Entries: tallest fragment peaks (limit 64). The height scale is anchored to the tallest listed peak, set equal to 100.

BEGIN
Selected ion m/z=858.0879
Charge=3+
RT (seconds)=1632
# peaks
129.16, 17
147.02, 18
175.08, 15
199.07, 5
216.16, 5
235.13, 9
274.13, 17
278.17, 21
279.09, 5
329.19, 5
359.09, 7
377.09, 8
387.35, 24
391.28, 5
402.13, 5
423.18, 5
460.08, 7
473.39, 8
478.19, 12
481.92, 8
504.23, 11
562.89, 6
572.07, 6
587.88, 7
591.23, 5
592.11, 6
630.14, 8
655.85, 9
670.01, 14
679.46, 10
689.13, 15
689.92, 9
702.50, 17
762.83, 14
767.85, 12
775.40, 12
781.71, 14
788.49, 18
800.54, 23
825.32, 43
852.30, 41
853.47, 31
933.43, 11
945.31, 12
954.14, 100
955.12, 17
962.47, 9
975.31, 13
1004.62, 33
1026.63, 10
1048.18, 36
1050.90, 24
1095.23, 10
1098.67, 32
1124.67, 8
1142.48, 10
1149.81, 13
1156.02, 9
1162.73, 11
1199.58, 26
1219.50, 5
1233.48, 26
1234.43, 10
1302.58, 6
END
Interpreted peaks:
- 274.13: y2
- 504.23: y4
- 387.35: y6++
- 473.39: y8++
- 655.85: y11++
- 954.14: y16++
- 1004.62: y17++
- 670.01: y17+++
- 1048.18: y18++
- 1098.67: y19++
- 1156.02: y20++
- 377.09: b4
- 478.19: b5
- 1149.81: b21++
- 359.09: b4-H2O
- 460.08: b5-H2O
- 147.02: a2
- 175.08: y1 or b2
- 1199.58: y21++ or b22++
- 852.30: p-H2O+++
Interpretation: SSSDTSTPEELKVHEGDLRTEVR, 0.99
Formula: C105H174N32O43
Mass error: +0.2 ppm
Bonds covered: 10 of 22
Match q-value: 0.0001
Observed mass: 2571.242 Da

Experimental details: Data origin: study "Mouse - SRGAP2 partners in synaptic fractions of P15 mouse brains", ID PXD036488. The analysed material came from Mus musculus. The sample: strain: Swiss; material: brain synaptic membrane fraction; time: postnatal day 15; extract: co-immunoprecipitation, on-bead tryptic digest. The peptides result from digestion with trypsin. Mass spectrometer: Orbitrap Fusion. Fragmentation method: HCD. Fragments were measured at unit resolution, so match them within 0.5 m/z.